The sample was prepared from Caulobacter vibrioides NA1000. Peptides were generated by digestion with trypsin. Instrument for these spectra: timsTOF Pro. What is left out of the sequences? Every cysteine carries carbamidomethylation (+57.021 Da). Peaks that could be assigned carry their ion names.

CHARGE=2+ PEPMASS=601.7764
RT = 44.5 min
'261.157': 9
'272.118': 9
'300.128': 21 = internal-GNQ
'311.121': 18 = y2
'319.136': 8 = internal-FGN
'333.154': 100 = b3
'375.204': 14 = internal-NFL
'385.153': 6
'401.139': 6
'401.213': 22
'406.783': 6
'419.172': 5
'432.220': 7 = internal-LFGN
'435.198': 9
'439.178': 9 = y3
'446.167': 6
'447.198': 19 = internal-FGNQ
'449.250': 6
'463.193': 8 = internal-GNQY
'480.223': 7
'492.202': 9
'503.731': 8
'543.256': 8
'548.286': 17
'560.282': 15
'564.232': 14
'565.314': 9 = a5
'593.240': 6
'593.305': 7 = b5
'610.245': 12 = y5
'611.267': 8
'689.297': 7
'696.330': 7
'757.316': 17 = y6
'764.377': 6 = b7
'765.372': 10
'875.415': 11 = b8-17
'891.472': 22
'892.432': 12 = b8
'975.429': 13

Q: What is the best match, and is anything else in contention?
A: ANFLFGNQYE [very strong, 98%]

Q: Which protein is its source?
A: TonB-dependent receptor (CCNA_03444, A0A0H3CDA5), residues 395 to 404.

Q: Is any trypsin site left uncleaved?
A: None were missed.

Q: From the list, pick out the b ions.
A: b3, b5, b7 and b8.